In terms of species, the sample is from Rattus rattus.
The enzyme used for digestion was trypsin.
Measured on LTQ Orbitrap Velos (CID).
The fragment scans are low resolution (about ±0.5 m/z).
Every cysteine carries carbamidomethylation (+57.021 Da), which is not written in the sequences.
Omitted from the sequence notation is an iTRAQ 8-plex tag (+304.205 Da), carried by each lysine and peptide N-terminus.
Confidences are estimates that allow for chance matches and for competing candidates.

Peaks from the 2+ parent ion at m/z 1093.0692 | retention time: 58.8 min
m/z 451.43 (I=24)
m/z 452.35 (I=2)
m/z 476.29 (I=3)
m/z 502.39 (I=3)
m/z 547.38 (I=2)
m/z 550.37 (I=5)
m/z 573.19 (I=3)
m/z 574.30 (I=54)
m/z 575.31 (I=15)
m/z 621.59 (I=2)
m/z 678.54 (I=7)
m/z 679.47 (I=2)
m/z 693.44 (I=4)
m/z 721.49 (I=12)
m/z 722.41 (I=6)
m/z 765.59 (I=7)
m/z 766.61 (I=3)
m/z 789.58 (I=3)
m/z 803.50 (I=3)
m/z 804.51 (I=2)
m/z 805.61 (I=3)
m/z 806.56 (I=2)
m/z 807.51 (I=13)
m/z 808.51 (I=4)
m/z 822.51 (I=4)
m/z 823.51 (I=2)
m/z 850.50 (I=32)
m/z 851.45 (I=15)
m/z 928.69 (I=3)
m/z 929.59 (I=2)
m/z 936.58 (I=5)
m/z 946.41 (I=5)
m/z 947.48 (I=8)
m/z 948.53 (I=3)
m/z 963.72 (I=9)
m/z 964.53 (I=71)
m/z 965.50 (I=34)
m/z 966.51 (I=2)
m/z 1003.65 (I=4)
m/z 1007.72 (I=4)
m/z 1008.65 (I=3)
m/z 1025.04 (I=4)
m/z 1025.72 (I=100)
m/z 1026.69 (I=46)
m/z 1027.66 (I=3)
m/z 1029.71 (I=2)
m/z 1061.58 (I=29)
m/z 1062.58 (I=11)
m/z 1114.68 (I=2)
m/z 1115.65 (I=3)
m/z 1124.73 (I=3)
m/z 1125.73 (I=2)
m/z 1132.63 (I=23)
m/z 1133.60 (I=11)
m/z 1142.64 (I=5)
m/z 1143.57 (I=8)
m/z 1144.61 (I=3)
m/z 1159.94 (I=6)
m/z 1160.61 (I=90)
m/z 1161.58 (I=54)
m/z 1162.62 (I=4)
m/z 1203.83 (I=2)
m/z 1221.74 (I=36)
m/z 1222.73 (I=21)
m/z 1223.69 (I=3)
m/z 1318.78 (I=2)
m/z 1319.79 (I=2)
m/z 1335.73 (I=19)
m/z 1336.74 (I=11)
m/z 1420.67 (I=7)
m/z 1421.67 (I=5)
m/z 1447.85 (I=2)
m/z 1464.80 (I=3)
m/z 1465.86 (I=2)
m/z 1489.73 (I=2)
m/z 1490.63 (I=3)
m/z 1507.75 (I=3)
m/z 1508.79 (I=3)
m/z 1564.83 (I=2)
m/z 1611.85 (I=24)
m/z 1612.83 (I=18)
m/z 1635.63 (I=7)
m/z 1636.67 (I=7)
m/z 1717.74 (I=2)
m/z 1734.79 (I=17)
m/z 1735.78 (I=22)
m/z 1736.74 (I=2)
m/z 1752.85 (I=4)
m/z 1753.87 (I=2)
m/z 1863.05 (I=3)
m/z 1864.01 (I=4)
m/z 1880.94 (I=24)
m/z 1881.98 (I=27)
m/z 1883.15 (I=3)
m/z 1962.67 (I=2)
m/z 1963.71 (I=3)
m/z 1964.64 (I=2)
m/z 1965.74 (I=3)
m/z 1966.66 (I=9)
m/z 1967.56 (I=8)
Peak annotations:
451.43	y1+ +K
550.37	y2+ +V
621.59	y3+ +A
678.54	y4+ +G
765.59	y5+ +S
928.69	y6+ +Y
1025.72	y7+ +P
1124.73	y8+ +V
1221.74	y9+ +P
1335.73	y10+ +N
1464.80	y11+ +E
1611.85	y12+ +F
574.30	b3+ +DGD[Dehydrated]
721.49	b4+ +F
850.50	b5+ +E
964.53	b6+ +N
1061.58	b7+ +P
1160.61	b8+ +V
1420.67	b10+ +PY
1507.75	b11+ +S
1564.83	b12+ +G
1734.79	b14+ +AV
1007.72	y7-H2O+
1203.83	y9-H2O+
1318.78	y10-NH3+
1447.85	y11-NH3+
946.41	b6-H2O+
947.48	b6-NH3+
1142.64	b8-H2O+
1143.57	b8-NH3+
1489.73	b11-H2O+
693.44	a4+
822.51	a5+
936.58	a6+
1132.63	a8+
452.35	y1+ M+1
575.31	b3+ M+1
679.47	y4+ M+1
722.41	b4+ M+1
766.61	y5+ M+1
851.45	b5+ M+1
948.53	b6-NH3+ M+1
965.50	b6+ M+1
1026.69	y7+ M+1
1062.58	b7+ M+1
1125.73	y8+ M+1
1144.61	b8-NH3+ M+1
1161.58	b8+ M+1
1222.73	y9+ M+1
1319.79	y10-NH3+ M+1
1336.74	y10+ M+1
1421.67	b10+ M+1
1465.86	y11+ M+1
1508.79	b11+ M+1
1612.83	y12+ M+1
1735.78	b14+ M+1
Assignment: DGD[Dehydrated]FENPVPYSGAVK
Posterior probability: 0.45
Other contenders: D[Dehydrated]GDFENPVPYSGAVK, 0.45
The site of the modification is ambiguous.
From protein: Endoplasmic reticulum resident protein 29 (Erp29, P52555)
Location: 123-137
Precursor neutral mass: 2184.124 Da